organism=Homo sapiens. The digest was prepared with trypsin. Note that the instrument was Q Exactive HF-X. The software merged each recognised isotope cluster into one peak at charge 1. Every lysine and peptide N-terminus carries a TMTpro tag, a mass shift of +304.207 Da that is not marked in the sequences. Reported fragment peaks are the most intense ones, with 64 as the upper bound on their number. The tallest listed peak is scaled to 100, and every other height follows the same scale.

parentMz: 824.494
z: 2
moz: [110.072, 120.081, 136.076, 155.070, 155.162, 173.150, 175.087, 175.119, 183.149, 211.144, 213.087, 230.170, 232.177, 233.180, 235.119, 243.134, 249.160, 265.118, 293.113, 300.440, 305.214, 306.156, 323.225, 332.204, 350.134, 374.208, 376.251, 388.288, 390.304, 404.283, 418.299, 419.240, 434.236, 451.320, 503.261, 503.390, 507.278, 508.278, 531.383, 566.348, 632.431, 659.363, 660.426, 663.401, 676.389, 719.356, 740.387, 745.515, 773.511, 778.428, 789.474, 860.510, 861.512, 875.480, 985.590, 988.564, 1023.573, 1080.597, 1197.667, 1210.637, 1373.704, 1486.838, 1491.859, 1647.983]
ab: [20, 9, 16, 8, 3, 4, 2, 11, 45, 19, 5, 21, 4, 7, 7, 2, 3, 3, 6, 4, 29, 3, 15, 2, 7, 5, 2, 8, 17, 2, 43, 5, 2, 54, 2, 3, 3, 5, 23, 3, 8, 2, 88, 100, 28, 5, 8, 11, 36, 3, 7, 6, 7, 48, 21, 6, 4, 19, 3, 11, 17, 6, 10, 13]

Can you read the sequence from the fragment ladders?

With m/z 824.494 and charge 2+, the precursor has a neutral mass of 1646.973 Da.

Here is the y series, read from the C-terminus and starting from water plus a proton (19.018):
y1 451.320: +432.302 = K(+304.21)
y2 566.348: +115.028 = D
y3 663.401: +97.053 = P
y4 778.428: +115.027 = D
y5 875.480: +97.052 = P
y6 988.564: +113.084 = L/I
From: last y ion; to: whole peptide (MH+); difference: 659.42 = unidentified residues

b ladder (N-terminus first), start = proton (1.007):
b1 418.299: +417.292 = L/I with the terminal +304.21
b2 531.383: +113.084 = L/I
b3 660.426: +129.043 = E
b4 773.511: +113.085 = L/I
b6 985.590: +212.079 = a gap consistent with D + P
b8 1197.667: +212.077 = a gap consistent with D + P
Mass difference, last b ion to MH+ minus H2O: 432.30 = K(+304.21)

The spectrum is assigned to LLEIPDPDK, calculated mass 1646.974 Da. The mass differences alone cannot distinguish L from I.

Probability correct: 99%
Annotated peaks:
183.149,internal-IP-CO
211.144,internal-IP
213.087,internal-PD
243.134,internal-LE
305.214,tag ion
390.304,a1
418.299,b1
451.320,y1
503.390,a2
531.383,b2
566.348,y2
632.431,a3
660.426,b3
663.401,y3
745.515,a4
773.511,b4
778.428,y4
875.480,y5
985.590,b6
988.564,y6
1197.667,b8
1647.983,precursor